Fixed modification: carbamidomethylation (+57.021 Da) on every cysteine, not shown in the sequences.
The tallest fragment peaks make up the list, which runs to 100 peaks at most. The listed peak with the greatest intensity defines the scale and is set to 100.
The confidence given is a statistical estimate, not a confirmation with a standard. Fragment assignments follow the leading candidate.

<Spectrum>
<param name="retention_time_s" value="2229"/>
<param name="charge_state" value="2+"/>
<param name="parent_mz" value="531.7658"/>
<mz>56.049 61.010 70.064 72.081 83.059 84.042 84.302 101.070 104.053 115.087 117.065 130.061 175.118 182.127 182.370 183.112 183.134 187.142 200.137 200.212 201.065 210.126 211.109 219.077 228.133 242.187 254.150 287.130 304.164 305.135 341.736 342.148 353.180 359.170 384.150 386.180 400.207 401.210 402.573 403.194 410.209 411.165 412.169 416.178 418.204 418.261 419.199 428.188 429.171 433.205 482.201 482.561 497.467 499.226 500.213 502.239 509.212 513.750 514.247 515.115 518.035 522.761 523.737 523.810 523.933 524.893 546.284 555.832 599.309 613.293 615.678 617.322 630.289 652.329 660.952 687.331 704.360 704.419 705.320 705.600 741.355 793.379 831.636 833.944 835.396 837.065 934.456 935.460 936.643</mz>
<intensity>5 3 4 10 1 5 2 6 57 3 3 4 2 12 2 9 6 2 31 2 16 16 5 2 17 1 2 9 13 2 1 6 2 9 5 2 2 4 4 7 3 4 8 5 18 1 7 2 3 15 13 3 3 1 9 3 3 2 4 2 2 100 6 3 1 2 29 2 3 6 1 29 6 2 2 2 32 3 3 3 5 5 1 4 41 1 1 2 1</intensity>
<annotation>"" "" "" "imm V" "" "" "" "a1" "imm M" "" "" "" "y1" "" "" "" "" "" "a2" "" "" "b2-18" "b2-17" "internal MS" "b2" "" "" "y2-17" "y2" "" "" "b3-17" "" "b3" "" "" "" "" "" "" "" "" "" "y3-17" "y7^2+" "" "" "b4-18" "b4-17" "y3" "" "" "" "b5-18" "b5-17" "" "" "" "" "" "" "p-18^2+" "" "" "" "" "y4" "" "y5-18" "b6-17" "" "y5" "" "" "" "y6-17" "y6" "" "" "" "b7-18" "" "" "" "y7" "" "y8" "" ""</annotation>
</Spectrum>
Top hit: QVMSALEER
ID confidence: high, 99%
PTMs: none
Calculated monoisotopic mass: 1061.5175 Da
Matched intensity: 69%
Protein: DUF7314 domain-containing protein (HFX_0809, I3R2S1)
Residues: 81-89
Precursor neutral mass: 1061.517 Da

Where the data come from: This one is from Haloferax mediterranei ATCC 33500. Recorded for this sample: strain: R-4 (ATCC 33500); material: membrane fraction (detergent micelles); genotype: wild type; treatment: anaerobic with 50 mM nitrate (denitrifying); time: 6 days anaerobic incubation; medium: 20% salt water with 0.5% yeast extract; extract: Triton X-100 solubilised membrane proteins; method: reversed-phase peptide LC, positive ESI QTOF, Auto MS/MS. For digestion, trypsin was used. Method used for fragmentation: CID.